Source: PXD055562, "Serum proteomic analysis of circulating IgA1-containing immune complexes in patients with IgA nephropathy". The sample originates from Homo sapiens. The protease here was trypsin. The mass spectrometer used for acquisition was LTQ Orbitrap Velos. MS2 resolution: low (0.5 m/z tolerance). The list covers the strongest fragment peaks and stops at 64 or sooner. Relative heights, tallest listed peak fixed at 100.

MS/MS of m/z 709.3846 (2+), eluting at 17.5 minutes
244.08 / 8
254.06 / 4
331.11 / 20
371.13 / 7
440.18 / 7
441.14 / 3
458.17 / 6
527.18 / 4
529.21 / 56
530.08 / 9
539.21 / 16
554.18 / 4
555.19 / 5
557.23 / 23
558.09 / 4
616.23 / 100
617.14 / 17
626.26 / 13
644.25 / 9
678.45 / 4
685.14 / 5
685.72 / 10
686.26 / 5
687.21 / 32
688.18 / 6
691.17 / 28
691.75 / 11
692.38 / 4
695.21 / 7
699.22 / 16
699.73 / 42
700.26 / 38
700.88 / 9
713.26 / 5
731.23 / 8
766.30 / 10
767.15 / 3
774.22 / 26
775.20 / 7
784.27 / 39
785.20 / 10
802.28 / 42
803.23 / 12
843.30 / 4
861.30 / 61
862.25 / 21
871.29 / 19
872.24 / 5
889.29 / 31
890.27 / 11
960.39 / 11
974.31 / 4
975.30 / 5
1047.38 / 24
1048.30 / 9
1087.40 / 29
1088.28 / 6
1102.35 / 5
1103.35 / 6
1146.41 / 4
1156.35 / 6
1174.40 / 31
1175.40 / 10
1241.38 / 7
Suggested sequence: AVLSASASSNQARR
Reliability: 85%
Other contenders: anything else - 15%
Modified residues: none; Calculated monoisotopic mass: 1416.7433 Da; Cleavages seen: 5 of 13; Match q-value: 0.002; From protein: Isoform 9 of Advanced glycosylation end product-specific receptor (AGER, Q15109-9); Species: Homo sapiens; Measured neutral mass: 1416.755 Da
Peak assignments: y2 at 331.11 | y5 at 644.25 | y6 at 731.23 | y8 at 889.29 | y10 at 1047.38 | b4 at 371.13 | b6 at 529.21 | b8 at 687.21 | b9 at 774.22 | b12 at 1087.40 | y5-H2O at 626.26 | y6-H2O at 713.26 | b10-NH3 or y8-H2O at 871.29 | prec-H2O^2 at 700.26 | b8 isotope at 688.18 | b9 isotope at 775.20 | y8 isotope at 890.27 | y10 isotope at 1048.30 | b12 isotope at 1088.28